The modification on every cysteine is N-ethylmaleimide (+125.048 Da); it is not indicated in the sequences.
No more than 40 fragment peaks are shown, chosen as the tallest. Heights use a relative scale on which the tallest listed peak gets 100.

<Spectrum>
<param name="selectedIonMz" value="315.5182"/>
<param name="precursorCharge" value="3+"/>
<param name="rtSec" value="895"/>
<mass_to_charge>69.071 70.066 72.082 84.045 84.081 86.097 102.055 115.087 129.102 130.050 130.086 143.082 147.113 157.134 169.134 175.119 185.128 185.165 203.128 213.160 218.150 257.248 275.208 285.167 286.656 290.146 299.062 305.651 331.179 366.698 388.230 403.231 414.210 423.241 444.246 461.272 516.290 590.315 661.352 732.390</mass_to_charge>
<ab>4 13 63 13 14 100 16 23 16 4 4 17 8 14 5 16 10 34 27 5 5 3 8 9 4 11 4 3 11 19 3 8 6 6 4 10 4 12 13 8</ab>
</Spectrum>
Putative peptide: VIAAEGEKK
ID confidence: 0.99
Modified residues: none | Chemical formula: C41H73N11O14 | Calculated monoisotopic mass: 943.5338 Da | Error: -1.1 ppm | Intensity explained: 77% | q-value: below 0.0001 | Source protein: Mec2 (Mec2, Q9VWL0) | Protein positions: 255-263 | Stretches of unproven order: G6-E7
Identified fragments:
72.082,Imm-V
84.045,Imm-E-H2O
84.081,Imm-K-NH3
86.097,Imm-L/I
102.055,Imm-E
115.087,internal AA-CO
129.102,y1-H2O
130.086,y1-NH3
143.082,internal AA
147.113,y1
157.134,internal IA-CO
185.128,internal IA
185.165,a2
213.160,b2
275.208,y2
286.656,y5-H2O++
331.179,y6++
366.698,y7++
423.241,y8++
444.246,y4-NH3
461.272,y4
590.315,y5
661.352,y6
732.390,y7

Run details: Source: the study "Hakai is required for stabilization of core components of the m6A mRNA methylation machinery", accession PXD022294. Organism(s): Drosophila melanogaster. S2R+ cells depleted by dsRNA over 6 days, MG132 for 6 h before RIPA lysis; SILAC heavy/light lysates mixed 1:1, in-gel trypsin digestion, C18 StageTips; LC-MS/MS on Q Exactive Plus, MaxQuant quantification. Experimental condition: strain: S2R+; material: cells; genotype: control knockdown (lacZ dsRNA). Digestion: trypsin. Setup: Q Exactive Plus, HCD.